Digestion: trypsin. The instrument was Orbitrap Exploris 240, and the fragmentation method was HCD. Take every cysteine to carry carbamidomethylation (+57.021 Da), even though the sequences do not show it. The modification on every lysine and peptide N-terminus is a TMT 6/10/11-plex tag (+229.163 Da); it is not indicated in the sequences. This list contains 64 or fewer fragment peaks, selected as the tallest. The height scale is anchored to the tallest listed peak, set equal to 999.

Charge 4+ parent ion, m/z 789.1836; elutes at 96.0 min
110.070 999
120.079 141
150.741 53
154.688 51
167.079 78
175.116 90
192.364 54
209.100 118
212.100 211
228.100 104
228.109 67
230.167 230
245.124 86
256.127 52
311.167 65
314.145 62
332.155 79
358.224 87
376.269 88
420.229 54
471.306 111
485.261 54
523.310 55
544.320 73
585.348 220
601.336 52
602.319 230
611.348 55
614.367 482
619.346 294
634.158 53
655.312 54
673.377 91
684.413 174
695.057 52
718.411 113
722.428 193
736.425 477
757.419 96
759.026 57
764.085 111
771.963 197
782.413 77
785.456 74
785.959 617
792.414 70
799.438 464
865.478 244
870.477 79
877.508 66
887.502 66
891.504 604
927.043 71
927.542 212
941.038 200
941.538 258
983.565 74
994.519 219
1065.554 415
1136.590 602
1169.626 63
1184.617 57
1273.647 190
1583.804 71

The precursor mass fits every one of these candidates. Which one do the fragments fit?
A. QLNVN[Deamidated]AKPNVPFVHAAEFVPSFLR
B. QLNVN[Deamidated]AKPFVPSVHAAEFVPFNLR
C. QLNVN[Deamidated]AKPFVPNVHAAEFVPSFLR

Choice C, QLNVN[Deamidated]AKPFVPNVHAAEFVPSFLR. Looking at matched b and y ions, we get 17 for A, 13 for B and 21 for C.

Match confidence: 0.99
Identified fragments:
  110.070 Imm-H
  120.079 Imm-F
  175.116 y(1)
  209.100 int HA
  212.100 int PN
  230.167 tag ion
  245.124 int PF
  311.167 int VPN
  314.145 int PSF-H2O
  332.155 int PSF
  358.224 b(1)
  471.306 b(2)
  544.320 int N[Deamidated]AK
  585.348 b(3)
  601.336 y(5)-H2O
  602.319 y(5)-NH3
  614.367 b(7)++
  619.346 y(5)
  673.377 b(14)+++
  684.413 b(4)
  718.411 y(6)
  736.425 b(9)++
  782.413 b(5)-NH3
  785.959 b(10)++
  792.414 y(14)++
  799.438 b(5)
  865.478 y(7)
  870.477 b(6)
  891.504 b(12)++
  941.038 b(13)++
  941.538 b(13)++ M+1
  994.519 y(8)
  1065.554 y(9)
  1136.590 y(10)
  1169.626 y(19)-NH3++
  1273.647 y(11)
  1583.804 y(14)